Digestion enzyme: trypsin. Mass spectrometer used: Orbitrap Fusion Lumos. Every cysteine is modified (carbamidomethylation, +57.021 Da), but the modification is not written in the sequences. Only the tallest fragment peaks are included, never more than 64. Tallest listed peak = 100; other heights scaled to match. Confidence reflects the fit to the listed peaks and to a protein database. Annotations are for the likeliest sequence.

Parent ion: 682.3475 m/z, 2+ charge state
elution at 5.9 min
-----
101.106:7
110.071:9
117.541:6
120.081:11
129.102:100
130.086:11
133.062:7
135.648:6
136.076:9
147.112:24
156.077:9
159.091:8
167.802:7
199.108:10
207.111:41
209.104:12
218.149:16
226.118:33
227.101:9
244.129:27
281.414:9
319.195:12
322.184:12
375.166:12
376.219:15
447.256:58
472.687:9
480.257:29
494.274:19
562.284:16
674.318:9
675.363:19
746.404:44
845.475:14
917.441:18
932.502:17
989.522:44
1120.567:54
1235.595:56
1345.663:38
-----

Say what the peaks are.
y1 +K = 147.112 | y2 +A = 218.149 | y3 +T = 319.195 | y4 +G = 376.219 | y5 +A = 447.256 | y6 +D = 562.284 | y7 +L = 675.363 | y8 +A = 746.404 | y9 +V = 845.475 | y10 +S = 932.502 | y11 +G = 989.522 | y12 +M = 1120.567 | y13 +D = 1235.595 | b2 +KD = 244.129 | b3 +M = 375.166 | b9 = 917.441 | y1-H2O = 129.102 | y1-NH3 = 130.086 | b2-H2O = 226.118 | b2-NH3 = 227.101 | a1 = 101.106

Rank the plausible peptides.
KDMGSVALDAGTAK (almost certain, 99%)

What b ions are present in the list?
b2, b3 and b9.

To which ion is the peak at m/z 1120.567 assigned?
m/z 1120.567 corresponds to y12, i.e. the last 12 residues (MGSVALDAGTAK), charge 1+.

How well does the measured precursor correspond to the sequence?
Taking 682.3479 as the calculated m/z, the error equals -0.6 ppm.